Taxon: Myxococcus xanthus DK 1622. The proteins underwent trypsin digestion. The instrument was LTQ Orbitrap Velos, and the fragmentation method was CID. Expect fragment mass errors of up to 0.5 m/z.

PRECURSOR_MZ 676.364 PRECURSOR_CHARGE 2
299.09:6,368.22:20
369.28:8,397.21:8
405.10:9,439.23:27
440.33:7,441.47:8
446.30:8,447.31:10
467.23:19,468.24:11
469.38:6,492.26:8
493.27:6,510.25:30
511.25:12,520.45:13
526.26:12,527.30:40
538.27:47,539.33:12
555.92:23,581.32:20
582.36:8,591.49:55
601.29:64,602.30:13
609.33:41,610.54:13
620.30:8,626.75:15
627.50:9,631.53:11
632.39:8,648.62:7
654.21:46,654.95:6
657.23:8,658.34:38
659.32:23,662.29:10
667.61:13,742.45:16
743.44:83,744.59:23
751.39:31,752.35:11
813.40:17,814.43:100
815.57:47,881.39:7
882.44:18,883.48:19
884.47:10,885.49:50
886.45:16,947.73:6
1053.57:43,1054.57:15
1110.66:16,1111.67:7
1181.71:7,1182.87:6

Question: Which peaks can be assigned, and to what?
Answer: 814.43 = y8, 743.44 = y7, 601.29 = y5, 591.49 = y13(2+), 885.49 = y9, 538.27 = b7, 815.57 = y8 M+1, 1053.57 = y11, 609.33 = b8, 527.30 = y11(2+), 751.39 = b10, 439.23 = a6, 744.59 = y7 M+1, 555.92 = y12(2+), 581.32 = a8, 368.22 = a5, 467.23 = b6, 1110.66 = y12, 886.45 = y9 M+1, 626.75 = y14(2+), 1054.57 = y11 M+1, 667.61 = prec-H2O(2+), 602.30 = y5 M+1, 539.33 = b7 M+1, 752.35 = b10 M+1, 662.29 = b9-H2O, 405.10 = y3, 1181.71 = y13, 1111.67 = y12 M+1, 299.09 = b4, 1182.87 = y13 M+1

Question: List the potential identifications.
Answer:
  VAAGPAAAAAPVEEK 0.99

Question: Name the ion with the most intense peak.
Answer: Ion: y8. m/z: 814.43. Corresponds to the last 8 residues (AAAPVEEK), charge 1+.